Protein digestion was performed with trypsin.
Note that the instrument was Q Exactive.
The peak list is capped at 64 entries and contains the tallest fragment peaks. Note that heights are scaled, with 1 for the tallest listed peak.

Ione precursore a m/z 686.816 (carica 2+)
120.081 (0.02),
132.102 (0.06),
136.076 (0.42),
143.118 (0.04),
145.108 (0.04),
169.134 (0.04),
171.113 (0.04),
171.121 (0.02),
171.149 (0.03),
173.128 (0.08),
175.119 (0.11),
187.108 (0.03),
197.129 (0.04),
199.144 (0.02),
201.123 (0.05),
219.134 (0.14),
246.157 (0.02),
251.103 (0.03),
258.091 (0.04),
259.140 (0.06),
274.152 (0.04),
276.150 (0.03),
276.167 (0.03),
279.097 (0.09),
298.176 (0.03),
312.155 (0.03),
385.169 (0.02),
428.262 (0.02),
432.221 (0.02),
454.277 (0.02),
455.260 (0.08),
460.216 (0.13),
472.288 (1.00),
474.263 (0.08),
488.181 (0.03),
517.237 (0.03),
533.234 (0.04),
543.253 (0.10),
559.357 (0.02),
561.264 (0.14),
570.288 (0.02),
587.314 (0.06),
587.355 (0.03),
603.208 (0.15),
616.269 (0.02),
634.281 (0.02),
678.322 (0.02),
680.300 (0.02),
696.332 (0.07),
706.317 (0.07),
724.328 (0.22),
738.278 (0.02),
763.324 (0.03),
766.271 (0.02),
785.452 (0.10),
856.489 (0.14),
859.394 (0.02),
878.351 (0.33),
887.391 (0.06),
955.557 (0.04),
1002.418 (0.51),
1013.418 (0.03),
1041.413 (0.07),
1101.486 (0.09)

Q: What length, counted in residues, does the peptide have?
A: 10 amino acid residues.

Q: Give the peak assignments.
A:
132.102 y1 +L
219.134 y2 +S
276.150 b1 +(itraq4)-M
533.234 b3 +PC(cam)
634.281 b4 +T
763.324 b5 +E
878.351 b6 +D
1041.413 b7 +Y
201.123 y2-18
616.269 b4-18
1013.418 a7
488.181 PC(cam)TE internal
603.208 PC(cam)TED internal
766.271 PC(cam)TEDY internal
136.076 imm(Y)
145.108 whole tag

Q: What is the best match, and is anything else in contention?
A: (itraq4)-MPC(cam)TEDYLSL
Assignment confidence: confident, 99%
Alternative assignments: none in contention